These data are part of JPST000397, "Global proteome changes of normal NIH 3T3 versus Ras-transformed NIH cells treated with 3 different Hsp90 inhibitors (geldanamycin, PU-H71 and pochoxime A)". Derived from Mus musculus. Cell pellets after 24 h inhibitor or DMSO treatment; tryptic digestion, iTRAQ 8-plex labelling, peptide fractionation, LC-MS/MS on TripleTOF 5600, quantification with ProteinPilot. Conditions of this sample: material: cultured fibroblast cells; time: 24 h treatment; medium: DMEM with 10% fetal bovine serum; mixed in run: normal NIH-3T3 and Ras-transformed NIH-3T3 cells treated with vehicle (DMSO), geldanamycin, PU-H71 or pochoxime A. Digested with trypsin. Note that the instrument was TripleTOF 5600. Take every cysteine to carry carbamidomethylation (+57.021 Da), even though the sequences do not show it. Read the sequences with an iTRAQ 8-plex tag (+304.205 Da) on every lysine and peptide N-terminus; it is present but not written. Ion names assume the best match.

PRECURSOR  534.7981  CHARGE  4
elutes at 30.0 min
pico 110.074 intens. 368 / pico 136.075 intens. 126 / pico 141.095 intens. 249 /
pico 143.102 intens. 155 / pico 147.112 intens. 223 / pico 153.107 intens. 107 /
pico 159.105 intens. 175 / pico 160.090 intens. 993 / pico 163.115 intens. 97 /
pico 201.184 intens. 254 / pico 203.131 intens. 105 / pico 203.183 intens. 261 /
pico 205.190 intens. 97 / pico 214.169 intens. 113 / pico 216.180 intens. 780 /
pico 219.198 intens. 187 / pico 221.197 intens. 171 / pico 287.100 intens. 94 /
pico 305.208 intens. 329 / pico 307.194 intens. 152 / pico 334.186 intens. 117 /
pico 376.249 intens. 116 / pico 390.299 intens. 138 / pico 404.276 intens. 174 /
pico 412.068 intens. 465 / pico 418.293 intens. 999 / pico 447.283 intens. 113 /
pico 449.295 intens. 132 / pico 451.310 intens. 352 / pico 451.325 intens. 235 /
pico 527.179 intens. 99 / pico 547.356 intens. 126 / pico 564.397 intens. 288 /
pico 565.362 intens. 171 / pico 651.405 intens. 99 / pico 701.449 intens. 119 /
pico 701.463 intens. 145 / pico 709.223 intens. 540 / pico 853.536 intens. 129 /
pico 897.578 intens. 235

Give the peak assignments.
{"451.325": "y_1 +K", "564.397": "y_2 +L", "701.463": "y_3 +H", "897.578": "y_5 +PV", "449.295": "y_5++", "418.293": "b_1 +L", "565.362": "b_2 +F", "547.356": "b_2-H2O", "390.299": "a_1", "287.100": "internal-DNG", "334.186": "internal-PVH", "110.074": "imm H"}

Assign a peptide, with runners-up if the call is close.
LFQEDNGMPVHLK
Reliability: near certain

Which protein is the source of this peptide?
Cytochrome c oxidase subunit 7A2, mitochondrial (Cox7a2, P48771), residues 34 to 46.

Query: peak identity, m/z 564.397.
It is y_2 at m/z 564.397: the last 2 residues (LK), charge 1+.

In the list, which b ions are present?
b1 and b2.

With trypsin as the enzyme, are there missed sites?
Zero missed sites.